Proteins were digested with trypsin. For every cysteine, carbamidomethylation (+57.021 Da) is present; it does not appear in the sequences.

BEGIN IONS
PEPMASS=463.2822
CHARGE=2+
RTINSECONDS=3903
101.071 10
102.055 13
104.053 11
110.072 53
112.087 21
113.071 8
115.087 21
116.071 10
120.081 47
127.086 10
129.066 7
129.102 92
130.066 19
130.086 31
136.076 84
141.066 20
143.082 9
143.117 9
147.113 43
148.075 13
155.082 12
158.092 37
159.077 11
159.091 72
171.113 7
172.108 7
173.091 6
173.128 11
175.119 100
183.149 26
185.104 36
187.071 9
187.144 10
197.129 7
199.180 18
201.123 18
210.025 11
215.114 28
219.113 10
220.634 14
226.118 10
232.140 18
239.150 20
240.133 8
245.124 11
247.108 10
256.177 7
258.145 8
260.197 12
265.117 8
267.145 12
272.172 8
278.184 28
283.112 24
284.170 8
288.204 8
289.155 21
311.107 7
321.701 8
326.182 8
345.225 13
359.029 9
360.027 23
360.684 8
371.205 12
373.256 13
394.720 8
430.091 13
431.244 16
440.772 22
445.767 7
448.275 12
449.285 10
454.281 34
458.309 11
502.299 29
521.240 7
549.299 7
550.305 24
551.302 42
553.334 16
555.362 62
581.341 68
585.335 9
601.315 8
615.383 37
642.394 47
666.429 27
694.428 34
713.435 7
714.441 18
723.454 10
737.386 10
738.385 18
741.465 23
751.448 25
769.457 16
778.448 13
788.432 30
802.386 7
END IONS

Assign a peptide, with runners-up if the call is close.
1) [Formyl]-RVSPLIGR, highly likely

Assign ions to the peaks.
| m/z | ion |
|---|---|
| 112.087 | immonium R-NH3 |
| 158.092 | y1-NH3 |
| 175.119 | y1 |
| 185.104 | b1 |
| 215.114 | y2-NH3 |
| 226.118 | b4-NH3^2+ |
| 232.140 | y2 |
| 256.177 | a2 |
| 267.145 | b2-NH3 |
| 278.184 | y5^2+ |
| 284.170 | b2 |
| 321.701 | y6^2+ |
| 345.225 | y3 |
| 371.205 | b3 |
| 454.281 | prec-H2O^2+ |
| 458.309 | y4 |
| 555.362 | y5 |
| 581.341 | b5 |
| 642.394 | y6 |
| 666.429 | a6 |
| 694.428 | b6 |
| 723.454 | y7-H2O |
| 741.465 | y7 |
| 751.448 | b7 |

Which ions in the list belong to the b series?
b1, b2, b3, b5, b6 and b7.

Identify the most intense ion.
Peak at m/z 175.119, assigned y1: the last residue (R), charge 1+.

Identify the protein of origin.
Sideroflexin-1 (Sfxn1, Q99JR1), residues 171 to 178.